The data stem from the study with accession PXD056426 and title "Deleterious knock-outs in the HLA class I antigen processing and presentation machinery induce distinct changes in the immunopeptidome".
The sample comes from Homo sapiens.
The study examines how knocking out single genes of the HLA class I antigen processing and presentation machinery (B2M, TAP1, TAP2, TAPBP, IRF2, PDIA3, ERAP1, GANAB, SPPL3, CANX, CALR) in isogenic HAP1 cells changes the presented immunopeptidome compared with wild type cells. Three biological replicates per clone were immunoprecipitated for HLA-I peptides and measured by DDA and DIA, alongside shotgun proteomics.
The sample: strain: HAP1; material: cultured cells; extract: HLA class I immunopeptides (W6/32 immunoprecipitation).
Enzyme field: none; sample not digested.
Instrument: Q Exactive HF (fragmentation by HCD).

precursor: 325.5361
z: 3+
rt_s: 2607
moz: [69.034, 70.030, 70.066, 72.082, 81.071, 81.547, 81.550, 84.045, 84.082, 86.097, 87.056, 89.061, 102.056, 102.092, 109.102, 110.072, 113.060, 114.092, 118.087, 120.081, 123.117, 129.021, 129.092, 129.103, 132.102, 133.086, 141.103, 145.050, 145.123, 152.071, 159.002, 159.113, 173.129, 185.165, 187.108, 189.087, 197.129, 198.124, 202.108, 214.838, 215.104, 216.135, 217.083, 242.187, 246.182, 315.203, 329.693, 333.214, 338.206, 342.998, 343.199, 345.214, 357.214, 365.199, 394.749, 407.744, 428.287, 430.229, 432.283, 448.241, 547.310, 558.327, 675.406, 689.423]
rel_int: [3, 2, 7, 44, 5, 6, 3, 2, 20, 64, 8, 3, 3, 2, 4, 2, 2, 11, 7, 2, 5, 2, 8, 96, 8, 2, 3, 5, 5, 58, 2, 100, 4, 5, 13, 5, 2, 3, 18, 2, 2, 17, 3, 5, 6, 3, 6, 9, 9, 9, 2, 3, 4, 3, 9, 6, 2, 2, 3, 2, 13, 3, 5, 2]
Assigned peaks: 118.087 [y1 +V] | 246.182 [y2 +K] | 333.214 [y3 +S] | 432.283 [y4 +V] | 547.310 [y5 +D] | 675.406 [y6 +K] | 338.206 [y6++] | 394.749 [y7++ +L] | 187.108 [b2 +SV] | 428.287 [b4 +LK] | 315.203 [y3-H2O] | 329.693 [y6-NH3++] | 159.113 [a2] | 198.124 [int SK-H2O] | 215.104 [int DV] | 216.135 [int SK] | 242.187 [int LK] | 343.199 [int KDV] | 357.214 [int LKD] | 430.229 [int KDVS] | 72.082 [Imm-V] | 84.082 [Imm-K-NH3] | 86.097 [Imm-L/I]
Best hit: SVLKDVSKV
Certainty: very strong, 99%
Formula: C43H79N11O14; Calculated mass: 973.5808 Da; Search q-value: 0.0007; Protein's organism: Homo sapiens; Measured neutral mass: 973.586 Da